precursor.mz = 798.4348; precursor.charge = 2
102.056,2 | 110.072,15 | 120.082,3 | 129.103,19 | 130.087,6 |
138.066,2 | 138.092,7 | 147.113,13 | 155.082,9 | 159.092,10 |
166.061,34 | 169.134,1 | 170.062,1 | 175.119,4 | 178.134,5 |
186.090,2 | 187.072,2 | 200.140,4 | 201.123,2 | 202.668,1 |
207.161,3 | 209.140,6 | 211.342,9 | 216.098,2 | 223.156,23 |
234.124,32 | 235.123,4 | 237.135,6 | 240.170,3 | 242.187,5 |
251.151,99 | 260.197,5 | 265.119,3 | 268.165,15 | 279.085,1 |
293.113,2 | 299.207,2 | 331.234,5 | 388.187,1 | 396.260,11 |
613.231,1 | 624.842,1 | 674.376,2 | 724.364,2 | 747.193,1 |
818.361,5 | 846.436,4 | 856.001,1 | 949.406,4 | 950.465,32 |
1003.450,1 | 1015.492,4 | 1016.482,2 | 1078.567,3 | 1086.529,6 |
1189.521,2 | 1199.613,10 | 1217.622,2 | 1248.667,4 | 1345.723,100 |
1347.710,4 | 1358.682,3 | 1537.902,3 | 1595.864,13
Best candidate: LHPGLKPEMFDALK
Posterior probability: 0.99
Could also be: -
Mods: none
Calculated monoisotopic mass: 1594.8541 Da
Mass error: +0.6 ppm
Intensity explained: 66%
Bond coverage: 7 of 13
Order not shown by the fragments: L1-H2, G4-L5, P7-D11
Ions assigned:
102.056,immonium E
110.072,immonium H
120.082,immonium F
129.103,y1-H2O
130.087,y1-NH3
147.113,y1
155.082,internal PG
187.072,internal DA
223.156,a2
242.187,y2-H2O
251.151,b2
260.197,y2
268.165,internal PGL
299.207,internal GLK
331.234,y3
396.260,internal PGLK
624.842,y11^2
950.465,y8
1078.567,y9
1248.667,y11
1345.723,y12
1595.864,precursor

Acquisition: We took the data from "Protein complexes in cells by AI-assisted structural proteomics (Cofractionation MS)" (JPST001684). Organism of origin: Bacillus subtilis subsp. subtilis str. 168. Recorded for this sample: strain: 168. The protease used was trypsin. MS instrument: Q Exactive.